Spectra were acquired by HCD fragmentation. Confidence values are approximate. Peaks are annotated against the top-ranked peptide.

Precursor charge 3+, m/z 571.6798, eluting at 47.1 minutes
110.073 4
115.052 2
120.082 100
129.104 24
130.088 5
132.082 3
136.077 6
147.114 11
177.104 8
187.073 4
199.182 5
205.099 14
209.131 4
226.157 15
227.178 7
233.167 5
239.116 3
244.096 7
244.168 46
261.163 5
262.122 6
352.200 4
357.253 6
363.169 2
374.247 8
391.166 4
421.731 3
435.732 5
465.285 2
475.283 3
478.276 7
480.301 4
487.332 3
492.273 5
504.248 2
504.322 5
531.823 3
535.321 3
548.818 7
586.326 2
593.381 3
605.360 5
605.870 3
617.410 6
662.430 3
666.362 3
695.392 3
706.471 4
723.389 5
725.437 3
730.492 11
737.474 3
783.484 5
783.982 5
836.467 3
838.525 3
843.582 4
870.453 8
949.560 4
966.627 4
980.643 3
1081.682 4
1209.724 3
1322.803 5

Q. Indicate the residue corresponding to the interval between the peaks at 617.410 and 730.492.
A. The gap amounts to 113.082; the matching residue is leucine or isoleucine (L/I) at residue mass 113.084.

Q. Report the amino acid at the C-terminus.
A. K, lysine.

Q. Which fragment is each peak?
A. y1 +K (147.11), y2 +P (244.17), y3 +L (357.25), y4 +F (504.32), y5 +L (617.41), y6 +L (730.49), y7 +I (843.58), y8 +H (980.64), y9 +T (1081.68), y14(2+) (783.48), b2 +FG (205.10), b3 +G (262.12), b4 +E (391.17), b5 +I (504.25), b8 +KTH (870.45), b8(2+) (435.73), b9(2+) +I (492.27), b10(2+) +L (548.82), b11 +L (1209.72), b11(2+) (605.36), y1-H2O (129.10), y1-NH3 (130.09), y2-H2O (226.16), a2 (177.10), a4 (363.17), int GG (115.05), int GE (187.07), int IL-CO (199.18), int IL (227.18), int LF-CO (233.17), int TH (239.12), int GGE (244.10), int LF (261.16), int THI (352.20), int LLF (374.25), int THIL (465.29), int IKTH (480.30), int ILLF (487.33), imm H (110.07), imm F (120.08), y14(2+)+i (783.98)

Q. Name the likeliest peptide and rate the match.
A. FGGEIKTHILLFLPK [0.99]

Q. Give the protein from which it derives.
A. Protein disulfide-isomerase (P4HB, P07237), residues 249 to 263.

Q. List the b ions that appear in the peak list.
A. b2, b3, b4, b5, b8, b9, b10 and b11.

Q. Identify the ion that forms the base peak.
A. The ion imm F accounts for m/z 120.082: the immonium ion of phenylalanine.

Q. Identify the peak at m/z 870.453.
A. You are looking at b8 at m/z 870.453, which corresponds to the first 8 residues (FGGEIKTH), charge 1+.